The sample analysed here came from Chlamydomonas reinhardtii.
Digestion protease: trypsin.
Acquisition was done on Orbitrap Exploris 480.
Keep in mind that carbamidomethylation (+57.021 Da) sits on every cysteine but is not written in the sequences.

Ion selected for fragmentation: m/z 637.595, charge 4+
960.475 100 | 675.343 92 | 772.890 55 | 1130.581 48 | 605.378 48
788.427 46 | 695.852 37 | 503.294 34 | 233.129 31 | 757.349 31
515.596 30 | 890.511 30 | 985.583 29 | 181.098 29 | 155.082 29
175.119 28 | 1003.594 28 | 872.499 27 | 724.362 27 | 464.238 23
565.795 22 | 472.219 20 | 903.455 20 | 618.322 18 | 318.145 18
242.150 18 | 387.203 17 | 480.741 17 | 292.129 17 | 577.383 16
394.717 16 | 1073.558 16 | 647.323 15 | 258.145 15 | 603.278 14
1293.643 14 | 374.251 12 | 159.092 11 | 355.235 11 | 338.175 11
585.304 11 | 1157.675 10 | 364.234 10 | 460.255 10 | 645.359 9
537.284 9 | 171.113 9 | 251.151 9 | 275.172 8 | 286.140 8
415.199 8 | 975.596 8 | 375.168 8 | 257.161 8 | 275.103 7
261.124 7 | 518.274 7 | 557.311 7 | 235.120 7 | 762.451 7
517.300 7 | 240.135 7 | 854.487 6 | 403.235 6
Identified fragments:
175.119 y1
374.251 y3
503.294 y4
618.322 y5
675.343 y6
338.175 y6²⁺
788.427 y7
394.717 y7²⁺
903.455 y8
960.475 y9
480.741 y9²⁺
1073.558 y10
537.284 y10²⁺
1130.581 y11
565.795 y11²⁺
1293.643 y12
647.323 y12²⁺
695.852 y13²⁺
464.238 y13³⁺
724.362 y14²⁺
772.890 y15²⁺
515.596 y15³⁺
242.150 b3
355.235 b4
605.378 b6
890.511 b9
1003.594 b10
1157.675 b12
872.499 b9-H2O
985.583 b10-H2O
577.383 a6
975.596 a10
155.082 PG internal
171.113 GI internal
233.129 PY-CO internal
235.120 HP internal
251.151 LH internal
261.124 PY internal
286.140 PTS internal
318.145 GPY internal
364.234 LLH internal
375.168 GPYG internal
415.199 PGPY internal
472.219 PGPYG internal
585.304 PGPYGI internal
603.278 PYGIGD internal
ID: AGILLHPTSLPGPYGIGDIGDEAKR
ID confidence: secure
Modifications: none; Molecular formula: C114H183N31O35; Explained intensity: 84%; Order taken from the database: A1-I3, L5-H6, P7-S9, A23-K24